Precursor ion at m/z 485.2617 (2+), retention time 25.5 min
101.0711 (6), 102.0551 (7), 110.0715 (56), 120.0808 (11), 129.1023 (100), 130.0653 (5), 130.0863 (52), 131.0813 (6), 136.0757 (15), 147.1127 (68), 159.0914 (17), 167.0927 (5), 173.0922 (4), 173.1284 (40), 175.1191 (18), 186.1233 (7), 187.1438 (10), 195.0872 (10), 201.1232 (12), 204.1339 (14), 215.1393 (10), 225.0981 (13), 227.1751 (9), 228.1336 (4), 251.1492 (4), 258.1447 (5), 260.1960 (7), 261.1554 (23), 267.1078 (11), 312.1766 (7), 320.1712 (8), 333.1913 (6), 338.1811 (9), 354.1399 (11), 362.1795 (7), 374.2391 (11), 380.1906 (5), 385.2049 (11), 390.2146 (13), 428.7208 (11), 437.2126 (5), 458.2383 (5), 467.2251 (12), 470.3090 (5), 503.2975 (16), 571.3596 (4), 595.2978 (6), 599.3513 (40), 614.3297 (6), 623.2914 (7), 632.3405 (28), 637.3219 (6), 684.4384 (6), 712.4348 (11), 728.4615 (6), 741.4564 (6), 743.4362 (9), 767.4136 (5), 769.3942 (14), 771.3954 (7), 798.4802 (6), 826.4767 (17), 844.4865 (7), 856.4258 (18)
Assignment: ISHEIGWK
How sure: 99%
Modified residues: none | Calculated monoisotopic mass: 968.5080 Da | Share of listed intensity explained: 62% | Bonds covered: 7 of 7 | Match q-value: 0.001 | Precursor neutral mass: 968.509 Da | Order taken from the database: none
Ions assigned:
147.1127,y1
333.1913,y2
390.2146,y3
503.2975,y4
632.3405,y5
769.3942,y6
385.2049,y6++
856.4258,y7
428.7208,y7++
201.1232,b2
338.1811,b3
467.2251,b4
637.3219,b6
129.1023,y1-H2O
130.0863,y1-NH3
614.3297,y5-H2O
320.1712,b3-H2O
173.1284,a2
225.0981,internal-SH
267.1078,internal-HE
354.1399,internal-SHE
362.1795,internal-HEI-H2O
380.1906,internal-HEI
437.2126,internal-HEIG
102.0551,immonium E
110.0715,immonium H
159.0914,immonium W

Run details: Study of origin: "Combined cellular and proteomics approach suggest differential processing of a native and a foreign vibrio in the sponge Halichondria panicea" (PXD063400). The sample: organism: Halichondria panicea; material: dissociated sponge cells. Digestion: trypsin. Measured on Q Exactive Plus (HCD).